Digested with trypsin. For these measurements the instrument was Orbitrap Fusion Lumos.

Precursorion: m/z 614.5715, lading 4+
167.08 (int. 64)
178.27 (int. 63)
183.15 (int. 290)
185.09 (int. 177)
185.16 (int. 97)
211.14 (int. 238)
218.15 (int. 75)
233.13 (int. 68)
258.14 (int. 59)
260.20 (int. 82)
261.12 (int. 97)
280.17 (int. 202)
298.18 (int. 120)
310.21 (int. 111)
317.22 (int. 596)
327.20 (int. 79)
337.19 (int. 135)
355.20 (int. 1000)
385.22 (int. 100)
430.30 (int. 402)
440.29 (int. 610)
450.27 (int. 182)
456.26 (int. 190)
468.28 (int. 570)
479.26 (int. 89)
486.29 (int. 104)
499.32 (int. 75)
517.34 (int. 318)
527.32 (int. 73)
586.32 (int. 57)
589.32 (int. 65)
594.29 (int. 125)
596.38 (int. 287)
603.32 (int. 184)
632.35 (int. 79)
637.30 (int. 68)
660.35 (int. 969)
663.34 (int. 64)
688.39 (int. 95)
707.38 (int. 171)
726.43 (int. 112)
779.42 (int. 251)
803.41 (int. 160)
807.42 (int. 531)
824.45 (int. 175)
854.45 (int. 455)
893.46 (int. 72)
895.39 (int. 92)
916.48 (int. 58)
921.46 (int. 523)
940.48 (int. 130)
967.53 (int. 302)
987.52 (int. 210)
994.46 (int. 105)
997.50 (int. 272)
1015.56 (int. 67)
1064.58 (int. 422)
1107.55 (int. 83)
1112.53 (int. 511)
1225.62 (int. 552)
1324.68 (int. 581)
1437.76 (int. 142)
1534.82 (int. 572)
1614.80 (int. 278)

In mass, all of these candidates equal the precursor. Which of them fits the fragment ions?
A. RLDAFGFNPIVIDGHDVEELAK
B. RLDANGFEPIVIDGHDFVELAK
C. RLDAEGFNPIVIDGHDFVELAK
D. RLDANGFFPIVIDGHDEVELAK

Answer: A
Matched ions (b and y): 17 for A, 3 for B, 3 for C and 13 for D.

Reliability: 99%
Ion assignments: 218.15: y2, 310.21: int(PIV), 385.22: b3, 456.26: b4, 589.32: y5, 603.32: b5, 632.35: a6, 660.35: b6, 688.39: y6, 779.42: a7, 803.41: y7, 807.42: b7, 893.46: a8, 921.46: b8, 940.48: y8, 997.50: y9, 1112.53: y10, 1225.62: y11, 1324.68: y12, 1437.76: y13, 1534.82: y14
Apparently also in the isolation window: YPLFLDFANK [z=2] - 261.12: b2, 479.26: y4, 594.29: y5, 707.38: y6, 854.45: y7, 967.53: y8, 1064.58: y9